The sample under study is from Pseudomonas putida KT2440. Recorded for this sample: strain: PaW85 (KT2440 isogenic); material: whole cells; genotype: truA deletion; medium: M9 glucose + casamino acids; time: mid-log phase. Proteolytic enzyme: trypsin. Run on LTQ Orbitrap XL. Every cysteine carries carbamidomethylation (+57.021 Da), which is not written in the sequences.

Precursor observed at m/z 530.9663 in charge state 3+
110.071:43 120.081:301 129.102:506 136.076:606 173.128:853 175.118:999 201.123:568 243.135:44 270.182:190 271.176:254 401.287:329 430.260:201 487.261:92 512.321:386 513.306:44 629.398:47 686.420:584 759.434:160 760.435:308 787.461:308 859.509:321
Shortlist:
* VGIVGGTGYTGVELLR (confidence 0.90)
Modified residues: none
Precursor mass error: -0.4 ppm
Intensity explained: 60%
Protein's organism: Pseudomonas putida
Precursor neutral mass: 1589.877 Da
Order not shown by the fragments: V1-I3, V4-Y9, V12-E13
Labelled peaks:
mz,ion
175.12,y1
136.08,imm Y
686.42,y6
129.10,a2
512.32,y4-H2O
401.29,y3
787.46,y7
271.18,y2-NH3
270.18,b3
629.40,y5
243.14,int(EL)
513.31,y4-NH3